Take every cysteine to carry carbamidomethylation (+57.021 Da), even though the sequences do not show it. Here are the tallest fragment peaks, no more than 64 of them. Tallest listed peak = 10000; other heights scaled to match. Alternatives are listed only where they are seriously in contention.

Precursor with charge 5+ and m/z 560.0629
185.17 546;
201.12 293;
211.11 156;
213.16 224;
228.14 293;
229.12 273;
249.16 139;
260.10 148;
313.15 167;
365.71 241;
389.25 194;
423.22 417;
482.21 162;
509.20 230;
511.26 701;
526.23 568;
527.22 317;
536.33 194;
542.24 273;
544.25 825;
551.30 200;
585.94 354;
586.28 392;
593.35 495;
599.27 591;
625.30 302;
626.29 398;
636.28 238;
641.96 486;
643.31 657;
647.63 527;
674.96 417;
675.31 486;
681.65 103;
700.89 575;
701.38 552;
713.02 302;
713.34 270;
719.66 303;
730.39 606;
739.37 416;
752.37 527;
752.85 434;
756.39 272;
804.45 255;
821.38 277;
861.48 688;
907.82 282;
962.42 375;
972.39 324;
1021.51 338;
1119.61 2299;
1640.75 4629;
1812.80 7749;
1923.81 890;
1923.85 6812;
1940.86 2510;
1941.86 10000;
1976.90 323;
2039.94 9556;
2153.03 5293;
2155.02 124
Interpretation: VQDNSVLVEGN(+0.98)HEEREDDHGFITR
Est. probability: 75%
Lower-ranked matches: VQDNSVLVEGNHEEREDDHGFITR selected as M+1 (prob. 15%)
A deamidated peptide is hard to tell from a heavier isotope of the unmodified one.
From protein: Heat shock protein 23 (Hsp23, P02516)
Taxon: Drosophila melanogaster
Neutral mass: 2795.278 Da
Peak labels, assuming the first: VL-CO internal (185.17) | VE-CO internal (201.12) | b2-NH3 (211.11) | VL internal (213.16) | b2 (228.14) | VE internal (229.12) | y6²⁺ (365.71) | y3 (389.25) | y7²⁺ (423.22) | b5-H2O (526.23) | b5-NH3 (527.22) | y4 (536.33) | b5 (544.25) | y14³⁺ (585.94) | y5 (593.35) | b6-H2O (625.30) | b6-NH3 (626.29) | b6 (643.31) | y6 (730.39) | b7-NH3 (739.37) | b7 (756.39) | y16-H2O²⁺ (962.42) | y13 (1640.75) | y15 (1812.80) | y16-H2O (1923.81) | y16 (1941.86)

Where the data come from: This sample is of Drosophila melanogaster origin. S2 nuclear extract immunoprecipitated with antibody-coupled protein A Sepharose, SDS elution, TCA precipitation, SDC reduction/alkylation, trypsin digestion, SDB-RPS StageTip cleanup; nanoLC C18 reverse phase, Orbitrap Fusion Lumos, DDA with HCD. The sample: strain: S2 cells; material: nuclear extract; extract: immunoprecipitation eluate. The enzyme used for digestion was trypsin. Mass spectrometer: Orbitrap Fusion Lumos.